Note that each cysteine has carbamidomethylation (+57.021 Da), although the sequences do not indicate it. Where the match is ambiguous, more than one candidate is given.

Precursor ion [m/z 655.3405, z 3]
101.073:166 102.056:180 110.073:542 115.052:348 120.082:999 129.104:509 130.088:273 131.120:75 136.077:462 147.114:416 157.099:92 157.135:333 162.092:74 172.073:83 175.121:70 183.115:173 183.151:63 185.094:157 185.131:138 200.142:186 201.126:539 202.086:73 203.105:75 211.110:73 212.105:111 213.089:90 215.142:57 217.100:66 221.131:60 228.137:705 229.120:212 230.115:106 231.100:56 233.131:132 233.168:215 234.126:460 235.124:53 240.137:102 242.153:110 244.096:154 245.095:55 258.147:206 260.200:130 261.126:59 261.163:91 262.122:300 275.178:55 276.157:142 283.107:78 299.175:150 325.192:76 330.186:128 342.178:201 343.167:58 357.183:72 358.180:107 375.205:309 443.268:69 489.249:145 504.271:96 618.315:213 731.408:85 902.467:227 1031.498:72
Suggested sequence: NLNFT[Phospho]KGHLKLIQ[Deamidated]DNK
Match confidence: medium
Runners-up: NLNFT[Phospho]KGHLKLIQDN[Deamidated]K (very low)
Too few site-determining ions to place the modification firmly.
Neutral mass: 1963.000 Da
Peaks accounted for, assuming the first:
147.114	y1 +K
261.163	y2 +N
618.315	y5 +IQ[Deamidated]D
731.408	y6 +L
228.137	b2 +NL
342.178	b3 +N
489.249	b4 +F
129.104	y1-H2O
130.088	y1-NH3
358.180	y3-H2O
211.110	b2-NH3
504.271	b9-H3PO4++
200.142	a2
375.205	int(LNF)
110.073	H immonium
120.082	F immonium

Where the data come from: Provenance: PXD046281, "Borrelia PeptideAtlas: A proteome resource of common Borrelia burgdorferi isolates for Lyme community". This sample is of Borreliella burgdorferi origin. Experimental condition: strain: B31; time: stationary phase; method: Q Exactive.